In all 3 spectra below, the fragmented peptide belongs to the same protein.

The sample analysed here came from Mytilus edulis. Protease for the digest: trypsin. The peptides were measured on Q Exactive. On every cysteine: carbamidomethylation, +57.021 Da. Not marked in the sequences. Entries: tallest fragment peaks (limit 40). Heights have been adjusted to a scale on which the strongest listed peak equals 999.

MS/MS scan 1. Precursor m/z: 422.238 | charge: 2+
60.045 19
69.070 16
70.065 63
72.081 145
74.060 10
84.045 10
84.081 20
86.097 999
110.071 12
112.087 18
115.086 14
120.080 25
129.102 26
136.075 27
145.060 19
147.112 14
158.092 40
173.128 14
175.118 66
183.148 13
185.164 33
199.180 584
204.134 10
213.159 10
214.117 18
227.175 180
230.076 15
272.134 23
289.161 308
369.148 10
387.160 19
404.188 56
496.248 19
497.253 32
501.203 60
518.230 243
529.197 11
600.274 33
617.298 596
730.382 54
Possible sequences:
1. LIVNDGGR (99%)
Labelled peaks: V immonium 72.081, L/I immonium 86.097, R-NH3 immonium 112.087, y1-NH3 158.092, y1 175.118, internal IV-CO 185.164, a2 199.180, internal IV 213.159, internal VN 214.117, b2 227.175, internal ND 230.076, y3-NH3 272.134, y3 289.161, y4-NH3 387.160, y4 404.188, y5-NH3 501.203, y5 518.230, y6-NH3 600.274, y6 617.298, y7 730.382

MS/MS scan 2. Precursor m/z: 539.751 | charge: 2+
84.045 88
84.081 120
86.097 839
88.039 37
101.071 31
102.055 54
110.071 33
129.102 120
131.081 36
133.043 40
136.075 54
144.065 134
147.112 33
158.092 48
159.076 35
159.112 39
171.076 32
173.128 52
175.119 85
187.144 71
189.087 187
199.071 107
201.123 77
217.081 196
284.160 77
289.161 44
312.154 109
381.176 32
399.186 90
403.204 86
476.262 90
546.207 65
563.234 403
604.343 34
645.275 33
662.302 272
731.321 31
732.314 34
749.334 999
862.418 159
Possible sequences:
1. DTISVCNGGR (99%)
Labelled peaks: L/I immonium 86.097, a1 88.039, C(cam) immonium 133.043, y1-NH3 158.092, internal IS-CO 173.128, y1 175.119, a2 189.087, b2-H2O 199.071, internal IS 201.123, b2 217.081, y3 289.161, b3-H2O 312.154, b4-H2O 399.186, y4 403.204, y5-NH3 546.207, y5 563.234, y6-NH3 645.275, y6 662.302, y7-H2O 731.321, y7-NH3 732.314, y7 749.334, y8 862.418

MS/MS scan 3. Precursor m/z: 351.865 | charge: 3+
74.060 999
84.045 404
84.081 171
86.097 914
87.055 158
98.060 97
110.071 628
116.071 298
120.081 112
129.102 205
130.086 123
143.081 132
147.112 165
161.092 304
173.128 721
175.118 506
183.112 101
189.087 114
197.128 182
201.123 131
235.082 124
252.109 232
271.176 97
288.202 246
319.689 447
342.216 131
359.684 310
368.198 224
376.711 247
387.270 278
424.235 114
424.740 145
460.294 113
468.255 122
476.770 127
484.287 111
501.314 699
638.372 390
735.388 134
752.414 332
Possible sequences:
1. TSLNHNVIR (99%)
Labelled peaks: a1 74.060, L/I immonium 86.097, N immonium 87.055, H immonium 110.071, a2 161.092, internal SL-CO 173.128, y1 175.118, internal SL-H2O 183.112, b2 189.087, internal SL 201.123, internal NH 252.109, y2-NH3 271.176, y2 288.202, y5²⁺ 319.689, y6-NH3²⁺ 368.198, y6²⁺ 376.711, y3 387.270, y7-NH3²⁺ 424.740, y8-NH3²⁺ 468.255, y8²⁺ 476.770, y4-NH3 484.287, y4 501.314, y5 638.372, y6-NH3 735.388, y6 752.414

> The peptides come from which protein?
Uncharacterized protein (MEDL_18151, A0A8S3R3D8).

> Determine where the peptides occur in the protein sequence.
LIVNDGGR (72-79), TSLNHNVIR (133-141), DTISVCNGGR (142-151).

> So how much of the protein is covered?
Coverage = 27/199 residues = 14%.